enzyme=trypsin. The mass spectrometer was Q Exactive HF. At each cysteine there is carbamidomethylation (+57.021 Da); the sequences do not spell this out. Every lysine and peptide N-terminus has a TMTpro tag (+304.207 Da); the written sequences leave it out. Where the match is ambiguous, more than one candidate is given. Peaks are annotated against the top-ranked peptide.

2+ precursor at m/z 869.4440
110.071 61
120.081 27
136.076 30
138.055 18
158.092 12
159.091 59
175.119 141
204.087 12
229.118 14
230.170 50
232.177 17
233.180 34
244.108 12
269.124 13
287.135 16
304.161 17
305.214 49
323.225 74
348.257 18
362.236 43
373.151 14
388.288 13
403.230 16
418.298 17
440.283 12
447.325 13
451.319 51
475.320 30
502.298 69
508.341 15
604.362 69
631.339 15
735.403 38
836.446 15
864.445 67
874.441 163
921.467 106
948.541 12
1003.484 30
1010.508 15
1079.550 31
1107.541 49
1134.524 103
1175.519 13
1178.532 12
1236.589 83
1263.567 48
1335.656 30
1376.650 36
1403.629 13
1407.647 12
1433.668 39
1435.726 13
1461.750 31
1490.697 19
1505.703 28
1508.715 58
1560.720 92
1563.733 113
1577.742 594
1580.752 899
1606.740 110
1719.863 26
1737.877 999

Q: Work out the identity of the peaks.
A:
mz,ion
175.119,y1
304.161,y2
403.230,y3
502.298,y4
631.339,y5
874.441,y7
1003.484,y8
1134.524,y9
1263.567,y10
1376.650,y11
362.236,b1
475.320,b2
604.362,b3
735.403,b4
864.445,b5
921.467,b6
1107.541,b7
1236.589,b8
1335.656,b9
158.092,y1-NH3
287.135,y2-NH3
447.325,a2
836.446,a5
1079.550,a7
1737.877,parent
373.151,int. EGW
159.091,imm(W)
305.214,tag ion

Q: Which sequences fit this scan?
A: GLEMEGWEVVER
Estimated confidence: near certain, 99%